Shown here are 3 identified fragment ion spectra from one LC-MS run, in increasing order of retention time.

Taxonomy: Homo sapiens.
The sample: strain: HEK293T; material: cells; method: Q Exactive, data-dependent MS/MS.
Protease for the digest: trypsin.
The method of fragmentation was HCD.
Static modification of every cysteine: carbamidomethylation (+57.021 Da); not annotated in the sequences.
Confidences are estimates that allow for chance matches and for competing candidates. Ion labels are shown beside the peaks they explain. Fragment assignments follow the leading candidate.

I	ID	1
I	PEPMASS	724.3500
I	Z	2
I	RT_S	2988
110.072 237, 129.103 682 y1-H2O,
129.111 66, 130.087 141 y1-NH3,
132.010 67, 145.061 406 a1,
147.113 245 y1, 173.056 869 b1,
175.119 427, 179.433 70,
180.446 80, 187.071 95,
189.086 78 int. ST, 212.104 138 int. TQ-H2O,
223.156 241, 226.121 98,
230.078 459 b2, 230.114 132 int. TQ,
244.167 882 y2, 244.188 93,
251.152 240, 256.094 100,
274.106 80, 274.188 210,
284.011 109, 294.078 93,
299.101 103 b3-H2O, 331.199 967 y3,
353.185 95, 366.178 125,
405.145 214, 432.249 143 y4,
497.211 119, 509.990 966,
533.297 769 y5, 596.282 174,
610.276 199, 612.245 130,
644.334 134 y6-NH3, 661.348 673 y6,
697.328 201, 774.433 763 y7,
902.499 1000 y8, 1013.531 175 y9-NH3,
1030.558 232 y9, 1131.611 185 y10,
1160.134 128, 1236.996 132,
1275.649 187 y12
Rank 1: (+43.01)-EGSTQQLQTTSPK, 0.90
Modifications: carbamylation on the N-terminus
Calculated mass: 1446.6951 Da
Explained intensity: 66%
Bond coverage: 12 of 12
Taxon: Homo sapiens

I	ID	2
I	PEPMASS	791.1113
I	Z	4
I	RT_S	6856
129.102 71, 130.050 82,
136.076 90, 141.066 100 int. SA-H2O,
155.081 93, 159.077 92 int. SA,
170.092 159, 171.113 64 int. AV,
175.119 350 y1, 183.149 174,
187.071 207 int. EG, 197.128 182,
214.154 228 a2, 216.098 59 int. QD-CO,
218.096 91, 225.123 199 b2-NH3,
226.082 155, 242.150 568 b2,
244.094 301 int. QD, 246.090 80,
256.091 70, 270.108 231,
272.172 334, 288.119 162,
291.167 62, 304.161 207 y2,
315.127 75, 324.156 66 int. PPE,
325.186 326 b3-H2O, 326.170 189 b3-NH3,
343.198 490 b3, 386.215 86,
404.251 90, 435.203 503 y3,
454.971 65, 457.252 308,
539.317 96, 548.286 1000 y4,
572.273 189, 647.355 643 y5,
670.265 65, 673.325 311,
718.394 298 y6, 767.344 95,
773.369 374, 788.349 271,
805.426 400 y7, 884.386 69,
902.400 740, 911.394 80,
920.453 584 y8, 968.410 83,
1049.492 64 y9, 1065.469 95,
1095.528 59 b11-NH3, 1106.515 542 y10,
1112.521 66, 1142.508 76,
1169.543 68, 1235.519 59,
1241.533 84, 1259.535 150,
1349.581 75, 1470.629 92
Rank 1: QLTPPEGSSKSEQDQAENEGEDSAVLMER, 0.90
Modifications: none
Calculated mass: 3160.4102 Da
Explained intensity: 57%
Bond coverage: 12 of 28

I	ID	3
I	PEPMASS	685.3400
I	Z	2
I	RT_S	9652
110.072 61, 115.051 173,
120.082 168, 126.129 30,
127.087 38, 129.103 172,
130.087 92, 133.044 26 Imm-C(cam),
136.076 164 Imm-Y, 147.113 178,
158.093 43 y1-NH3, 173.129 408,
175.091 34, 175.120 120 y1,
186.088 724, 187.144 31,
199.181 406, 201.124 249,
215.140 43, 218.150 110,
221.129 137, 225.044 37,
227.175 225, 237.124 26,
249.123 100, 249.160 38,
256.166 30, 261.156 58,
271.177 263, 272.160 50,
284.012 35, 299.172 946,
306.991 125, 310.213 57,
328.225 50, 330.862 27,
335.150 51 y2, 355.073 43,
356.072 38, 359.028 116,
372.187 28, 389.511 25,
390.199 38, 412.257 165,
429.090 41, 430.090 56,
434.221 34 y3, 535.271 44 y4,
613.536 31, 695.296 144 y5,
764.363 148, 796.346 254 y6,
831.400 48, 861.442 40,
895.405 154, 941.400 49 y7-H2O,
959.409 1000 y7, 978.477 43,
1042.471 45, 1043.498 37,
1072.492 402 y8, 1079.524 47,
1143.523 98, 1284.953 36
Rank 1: (+42.01)-AALIYTCTVCR, 0.90
Modifications: acetylation on the N-terminus
Calculated mass: 1368.6530 Da
Explained intensity: 27%
Bond coverage: 8 of 10
Taxon: Homo sapiens